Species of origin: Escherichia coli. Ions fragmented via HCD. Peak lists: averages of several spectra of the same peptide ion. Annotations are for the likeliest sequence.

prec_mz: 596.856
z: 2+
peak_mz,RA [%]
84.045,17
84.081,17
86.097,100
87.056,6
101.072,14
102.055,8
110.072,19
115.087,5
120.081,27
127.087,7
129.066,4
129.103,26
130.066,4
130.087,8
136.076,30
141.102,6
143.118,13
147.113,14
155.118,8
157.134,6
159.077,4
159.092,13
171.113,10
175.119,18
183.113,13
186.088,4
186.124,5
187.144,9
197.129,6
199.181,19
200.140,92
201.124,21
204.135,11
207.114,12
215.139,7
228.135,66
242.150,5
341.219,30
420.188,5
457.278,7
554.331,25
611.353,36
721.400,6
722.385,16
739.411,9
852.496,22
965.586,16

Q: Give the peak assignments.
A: [(147.113, "y1"), (204.135, "y2"), (457.278, "y5"), (554.331, "y6"), (611.353, "y7"), (739.411, "y8"), (852.496, "y9"), (965.586, "y10"), (228.135, "b2"), (341.219, "b3"), (129.103, "y1-H2O"), (130.087, "y1-NH3"), (186.124, "y2-H2O"), (722.385, "y8-NH3"), (87.056, "a1"), (200.140, "a2"), (186.088, "internal QG"), (242.150, "internal LQ"), (84.045, "imm Q-NH3"), (84.081, "imm K-NH3"), (86.097, "imm L/I"), (101.072, "imm Q")]

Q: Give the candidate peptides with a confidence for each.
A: NIILQGPPGVGK, very high, 99%

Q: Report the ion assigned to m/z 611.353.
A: The peak at m/z 611.353 is assigned to y7, which represents the last 7 residues (GPPGVGK), charge 1+.

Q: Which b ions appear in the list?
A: b2 and b3.

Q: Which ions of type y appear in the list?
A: y1, y2, y5, y6, y7, y8, y9 and y10.

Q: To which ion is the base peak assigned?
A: That's imm L/I at m/z 86.097, in other words the immonium ion of leucine or isoleucine.